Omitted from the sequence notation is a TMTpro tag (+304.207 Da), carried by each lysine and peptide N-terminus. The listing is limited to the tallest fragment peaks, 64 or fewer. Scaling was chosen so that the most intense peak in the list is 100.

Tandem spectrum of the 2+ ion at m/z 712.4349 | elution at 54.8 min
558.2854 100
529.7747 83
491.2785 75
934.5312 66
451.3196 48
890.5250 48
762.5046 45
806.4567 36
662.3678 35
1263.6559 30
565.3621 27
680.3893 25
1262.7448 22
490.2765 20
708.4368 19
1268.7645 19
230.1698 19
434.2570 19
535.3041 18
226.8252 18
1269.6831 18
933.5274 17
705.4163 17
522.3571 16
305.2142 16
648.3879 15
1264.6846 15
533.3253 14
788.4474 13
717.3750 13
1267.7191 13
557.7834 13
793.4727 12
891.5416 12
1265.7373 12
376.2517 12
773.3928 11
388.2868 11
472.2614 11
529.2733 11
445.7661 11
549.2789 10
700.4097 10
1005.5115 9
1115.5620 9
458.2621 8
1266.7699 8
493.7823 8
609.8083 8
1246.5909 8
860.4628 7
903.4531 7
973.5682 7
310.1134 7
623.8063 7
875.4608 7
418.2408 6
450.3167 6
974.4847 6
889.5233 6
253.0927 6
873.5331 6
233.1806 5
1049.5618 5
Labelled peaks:
451.3196 y1
762.5046 y4
891.5416 y5
434.2570 b1
533.3253 b2
662.3678 b3
860.4628 b5
873.5331 y5-H2O
305.2142 whole tag
Sequence: EVEPTLK
Estimated confidence: fairly high, 95%
PTMs: only the fixed ones
Chemical formula: C52[13C]14H112N10[15N]4O19
Explained intensity: 17%
Cleavages seen: 5 of 6
Stretches of unproven order: P4-T5
Probably mixed in: TEIGTHDGMPLDNK [z=3] - b2 535.3041, y2 565.3621, b3 648.3879, y3 680.3893, y4 793.4727, b5 806.4567, y5 890.5250, b8 1115.5620

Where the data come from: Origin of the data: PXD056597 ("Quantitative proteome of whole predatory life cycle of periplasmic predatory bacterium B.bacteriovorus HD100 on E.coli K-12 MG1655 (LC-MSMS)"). Biological source: Bdellovibrio bacteriovorus HD100. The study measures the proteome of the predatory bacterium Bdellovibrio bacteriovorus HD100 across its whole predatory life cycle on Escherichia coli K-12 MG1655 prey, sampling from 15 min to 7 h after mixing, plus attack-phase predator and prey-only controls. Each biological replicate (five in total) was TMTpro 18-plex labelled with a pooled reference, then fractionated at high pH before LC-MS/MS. Sample conditions: strain: HD100 and K-12 MG1655; material: cell pellet; genotype: wild type; medium: Ca/HEPES buffer. The enzyme used for digestion was trypsin. Mass spectrometer: Orbitrap Fusion Lumos.